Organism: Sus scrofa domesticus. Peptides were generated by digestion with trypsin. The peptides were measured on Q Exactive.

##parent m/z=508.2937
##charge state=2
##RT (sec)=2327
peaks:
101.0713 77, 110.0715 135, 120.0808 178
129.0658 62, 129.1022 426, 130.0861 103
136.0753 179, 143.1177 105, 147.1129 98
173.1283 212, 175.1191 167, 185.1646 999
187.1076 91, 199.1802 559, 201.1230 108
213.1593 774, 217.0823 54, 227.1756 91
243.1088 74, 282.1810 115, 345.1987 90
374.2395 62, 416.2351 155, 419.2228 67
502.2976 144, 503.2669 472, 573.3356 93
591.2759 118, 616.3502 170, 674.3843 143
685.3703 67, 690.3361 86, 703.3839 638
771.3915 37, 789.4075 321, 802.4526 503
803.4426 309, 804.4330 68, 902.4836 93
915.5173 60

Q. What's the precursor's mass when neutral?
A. Multiplying (m/z − 1.00728) by 2 gives a neutral mass of 1014.573 Da.

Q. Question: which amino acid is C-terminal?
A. Lysine, i.e. K.

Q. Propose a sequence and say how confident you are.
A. {"LLDTAGANLK": "very strong, 99%"}

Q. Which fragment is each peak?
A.
199.1802: a2
129.1022: y1-H2O
789.4075: y8
502.2976: y5
674.3843: y7
130.0861: y1-NH3
147.1129: y1
573.3356: y6
227.1756: b2
243.1088: internal-GAN
374.2395: y3

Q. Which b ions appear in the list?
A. b2.

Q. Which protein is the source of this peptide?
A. Glyoxylate reductase/hydroxypyruvate reductase (GRHPR, A0A4X1VCF5), residues 67 to 76 (other genes whose proteins hold it: 11).

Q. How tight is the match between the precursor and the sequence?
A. A theoretical m/z of 508.2928 puts the error at +1.9 ppm.

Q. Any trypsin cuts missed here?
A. No missed sites.